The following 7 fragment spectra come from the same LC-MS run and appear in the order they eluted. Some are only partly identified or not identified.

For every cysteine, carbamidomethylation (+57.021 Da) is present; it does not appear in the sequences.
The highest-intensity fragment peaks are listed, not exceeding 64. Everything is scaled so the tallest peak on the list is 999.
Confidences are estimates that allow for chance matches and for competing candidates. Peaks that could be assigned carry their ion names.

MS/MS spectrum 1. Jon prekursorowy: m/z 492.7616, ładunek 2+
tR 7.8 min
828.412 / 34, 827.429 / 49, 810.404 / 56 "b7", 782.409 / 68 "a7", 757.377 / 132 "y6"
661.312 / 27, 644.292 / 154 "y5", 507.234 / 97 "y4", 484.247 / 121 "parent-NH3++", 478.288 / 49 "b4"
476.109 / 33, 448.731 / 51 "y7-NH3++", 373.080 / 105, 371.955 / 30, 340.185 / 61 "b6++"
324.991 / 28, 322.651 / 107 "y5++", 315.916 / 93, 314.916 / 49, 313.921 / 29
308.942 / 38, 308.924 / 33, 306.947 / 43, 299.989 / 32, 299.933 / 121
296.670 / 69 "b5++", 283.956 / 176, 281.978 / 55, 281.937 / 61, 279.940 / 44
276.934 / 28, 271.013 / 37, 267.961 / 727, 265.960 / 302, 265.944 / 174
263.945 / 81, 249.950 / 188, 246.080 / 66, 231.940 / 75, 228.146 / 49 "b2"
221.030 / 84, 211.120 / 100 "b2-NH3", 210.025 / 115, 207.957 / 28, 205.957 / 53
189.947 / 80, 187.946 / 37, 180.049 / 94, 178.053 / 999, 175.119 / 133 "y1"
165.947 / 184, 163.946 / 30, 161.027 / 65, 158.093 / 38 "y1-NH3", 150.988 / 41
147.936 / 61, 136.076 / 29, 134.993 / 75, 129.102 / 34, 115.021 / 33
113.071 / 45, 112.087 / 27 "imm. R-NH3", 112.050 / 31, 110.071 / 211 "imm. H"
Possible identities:
1) ARIHNSMR [0.90]
Molecular formula: C39H69N17O11S | Matched intensity: 24% | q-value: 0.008

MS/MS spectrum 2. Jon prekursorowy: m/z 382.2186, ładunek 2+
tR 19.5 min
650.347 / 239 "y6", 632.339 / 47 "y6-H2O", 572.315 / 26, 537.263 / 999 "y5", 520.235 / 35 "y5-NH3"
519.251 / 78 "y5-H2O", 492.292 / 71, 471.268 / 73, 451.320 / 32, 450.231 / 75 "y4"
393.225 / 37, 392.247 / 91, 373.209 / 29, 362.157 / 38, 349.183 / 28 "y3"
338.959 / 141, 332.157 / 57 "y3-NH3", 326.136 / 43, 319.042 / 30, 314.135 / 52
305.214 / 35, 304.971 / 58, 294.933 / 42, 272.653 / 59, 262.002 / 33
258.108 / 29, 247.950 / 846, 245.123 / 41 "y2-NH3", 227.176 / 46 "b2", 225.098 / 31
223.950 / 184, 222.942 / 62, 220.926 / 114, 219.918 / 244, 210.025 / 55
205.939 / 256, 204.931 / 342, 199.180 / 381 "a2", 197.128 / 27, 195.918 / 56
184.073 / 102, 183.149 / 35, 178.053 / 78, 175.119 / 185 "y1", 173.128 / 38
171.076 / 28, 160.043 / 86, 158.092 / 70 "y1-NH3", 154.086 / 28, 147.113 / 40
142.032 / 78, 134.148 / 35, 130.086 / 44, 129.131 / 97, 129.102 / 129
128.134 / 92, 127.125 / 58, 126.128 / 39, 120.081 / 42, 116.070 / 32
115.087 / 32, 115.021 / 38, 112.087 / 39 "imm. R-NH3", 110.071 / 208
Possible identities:
1) IISTSSR [0.25]
2) LLSTSSR [0.25]
3) LISTSSR [0.25]
4) ILSTSSR [0.25]
The sequence fits with Ile and with Leu.

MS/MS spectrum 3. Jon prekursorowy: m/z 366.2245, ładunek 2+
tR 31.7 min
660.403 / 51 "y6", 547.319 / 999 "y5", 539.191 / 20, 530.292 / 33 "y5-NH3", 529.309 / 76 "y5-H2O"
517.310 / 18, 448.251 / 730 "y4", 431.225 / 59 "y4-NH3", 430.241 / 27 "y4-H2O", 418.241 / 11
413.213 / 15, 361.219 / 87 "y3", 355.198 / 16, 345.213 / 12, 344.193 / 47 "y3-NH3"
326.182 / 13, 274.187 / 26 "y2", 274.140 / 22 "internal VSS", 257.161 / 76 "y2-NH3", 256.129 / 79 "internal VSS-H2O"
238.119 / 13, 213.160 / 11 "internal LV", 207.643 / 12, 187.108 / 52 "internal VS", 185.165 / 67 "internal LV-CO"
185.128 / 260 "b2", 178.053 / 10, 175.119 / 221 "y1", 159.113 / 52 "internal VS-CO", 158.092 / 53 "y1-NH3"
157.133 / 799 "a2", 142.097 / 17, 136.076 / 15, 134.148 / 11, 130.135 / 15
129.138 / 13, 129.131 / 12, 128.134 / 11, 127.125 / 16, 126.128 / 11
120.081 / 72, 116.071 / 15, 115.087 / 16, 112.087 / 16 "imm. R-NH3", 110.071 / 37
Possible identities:
1) ALVSSVR [0.95]
Molecular formula: C31H58N10O10 | Matched intensity: 91% | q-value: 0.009

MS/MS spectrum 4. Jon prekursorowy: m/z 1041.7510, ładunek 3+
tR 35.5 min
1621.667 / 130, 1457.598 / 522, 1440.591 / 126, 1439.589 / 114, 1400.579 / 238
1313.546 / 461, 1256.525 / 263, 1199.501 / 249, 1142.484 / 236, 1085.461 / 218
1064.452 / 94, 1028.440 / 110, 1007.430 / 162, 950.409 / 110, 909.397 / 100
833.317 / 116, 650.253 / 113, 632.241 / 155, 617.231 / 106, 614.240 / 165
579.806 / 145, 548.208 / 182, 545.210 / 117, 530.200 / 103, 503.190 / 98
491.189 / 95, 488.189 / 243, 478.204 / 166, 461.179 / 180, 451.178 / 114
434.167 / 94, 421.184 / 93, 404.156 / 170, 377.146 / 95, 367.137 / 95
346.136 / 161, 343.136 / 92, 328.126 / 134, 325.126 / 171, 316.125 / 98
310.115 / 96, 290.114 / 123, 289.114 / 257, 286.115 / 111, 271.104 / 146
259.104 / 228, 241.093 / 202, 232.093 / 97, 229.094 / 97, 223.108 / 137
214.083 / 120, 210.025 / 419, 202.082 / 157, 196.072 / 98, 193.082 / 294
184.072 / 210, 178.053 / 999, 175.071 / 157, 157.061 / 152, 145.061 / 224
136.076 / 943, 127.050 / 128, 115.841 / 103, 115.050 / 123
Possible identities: no reliable match

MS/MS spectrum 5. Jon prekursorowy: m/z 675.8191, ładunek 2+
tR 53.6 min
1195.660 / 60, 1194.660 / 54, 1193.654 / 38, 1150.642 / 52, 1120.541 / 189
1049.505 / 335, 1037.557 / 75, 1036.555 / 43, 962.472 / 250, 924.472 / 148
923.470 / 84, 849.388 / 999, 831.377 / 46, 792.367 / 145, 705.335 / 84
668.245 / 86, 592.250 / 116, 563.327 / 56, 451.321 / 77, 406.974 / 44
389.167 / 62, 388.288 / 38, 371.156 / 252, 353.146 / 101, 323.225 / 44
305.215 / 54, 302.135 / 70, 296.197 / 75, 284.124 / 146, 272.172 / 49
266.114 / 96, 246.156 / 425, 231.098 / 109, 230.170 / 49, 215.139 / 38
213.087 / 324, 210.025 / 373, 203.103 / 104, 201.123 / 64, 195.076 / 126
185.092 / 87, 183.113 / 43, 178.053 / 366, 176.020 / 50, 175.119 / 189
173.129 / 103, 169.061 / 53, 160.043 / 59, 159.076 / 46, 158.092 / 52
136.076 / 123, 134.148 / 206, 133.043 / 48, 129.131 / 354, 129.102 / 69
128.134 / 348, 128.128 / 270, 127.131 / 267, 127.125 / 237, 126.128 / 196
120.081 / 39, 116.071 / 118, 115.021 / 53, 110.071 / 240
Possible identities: not identified

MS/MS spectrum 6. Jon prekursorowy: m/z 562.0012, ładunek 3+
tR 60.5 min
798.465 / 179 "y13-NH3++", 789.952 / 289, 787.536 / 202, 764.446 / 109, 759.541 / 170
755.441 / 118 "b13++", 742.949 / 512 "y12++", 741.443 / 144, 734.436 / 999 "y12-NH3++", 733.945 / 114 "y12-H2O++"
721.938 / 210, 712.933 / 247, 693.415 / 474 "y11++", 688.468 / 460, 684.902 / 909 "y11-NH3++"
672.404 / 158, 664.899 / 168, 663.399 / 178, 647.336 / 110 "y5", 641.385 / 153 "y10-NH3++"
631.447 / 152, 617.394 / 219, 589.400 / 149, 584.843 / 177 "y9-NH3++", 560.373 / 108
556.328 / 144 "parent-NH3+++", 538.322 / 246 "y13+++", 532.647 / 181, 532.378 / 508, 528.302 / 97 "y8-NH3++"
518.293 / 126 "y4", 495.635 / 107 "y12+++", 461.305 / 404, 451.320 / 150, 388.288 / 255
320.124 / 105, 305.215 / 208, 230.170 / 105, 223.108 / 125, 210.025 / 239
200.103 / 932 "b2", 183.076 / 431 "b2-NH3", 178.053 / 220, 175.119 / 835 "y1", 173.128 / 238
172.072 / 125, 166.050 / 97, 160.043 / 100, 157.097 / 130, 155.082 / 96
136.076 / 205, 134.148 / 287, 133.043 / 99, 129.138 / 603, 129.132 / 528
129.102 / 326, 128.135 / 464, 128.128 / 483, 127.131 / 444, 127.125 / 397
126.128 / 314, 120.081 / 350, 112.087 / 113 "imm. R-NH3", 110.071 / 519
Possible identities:
1) AQVSLLIRRELTER [0.85]
Molecular formula: C72H130N24O22 | Matched intensity: 38% | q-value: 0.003

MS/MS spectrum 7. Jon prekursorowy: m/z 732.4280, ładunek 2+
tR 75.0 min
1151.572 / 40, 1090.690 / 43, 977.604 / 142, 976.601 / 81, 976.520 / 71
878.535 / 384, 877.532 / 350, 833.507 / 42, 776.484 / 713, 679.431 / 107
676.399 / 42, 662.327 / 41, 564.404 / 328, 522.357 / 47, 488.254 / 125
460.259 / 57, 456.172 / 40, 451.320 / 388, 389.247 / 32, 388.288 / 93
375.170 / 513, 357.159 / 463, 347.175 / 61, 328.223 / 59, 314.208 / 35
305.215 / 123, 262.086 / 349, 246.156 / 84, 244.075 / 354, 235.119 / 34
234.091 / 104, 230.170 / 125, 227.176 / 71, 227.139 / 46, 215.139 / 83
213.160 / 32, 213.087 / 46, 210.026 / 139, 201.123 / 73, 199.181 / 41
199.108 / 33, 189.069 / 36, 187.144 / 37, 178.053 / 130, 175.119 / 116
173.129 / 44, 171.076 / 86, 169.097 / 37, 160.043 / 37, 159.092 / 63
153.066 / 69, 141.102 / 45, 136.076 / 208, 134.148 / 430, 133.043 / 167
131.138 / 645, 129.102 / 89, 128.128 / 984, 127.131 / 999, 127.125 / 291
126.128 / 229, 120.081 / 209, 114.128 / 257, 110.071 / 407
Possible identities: not identified

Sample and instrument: Species listed for the study: Acyrthosiphon pisum and Mus musculus. Sample details: material: tissue membrane protein fraction (pooled TMT mix of six tissues); tmt channels: kidney, heart, brain, liver, brown adipose tissue, white adipose tissue (2 replicates each), tissue mixture; extract: SDC-ACE enriched de-palmitoylated peptides; method: TMTpro labelling, high pH RP fractionation, Orbitrap Exploris 480, HCD; fraction: high pH fraction 03. The peptides result from digestion with trypsin. Spectra were acquired by HCD fragmentation.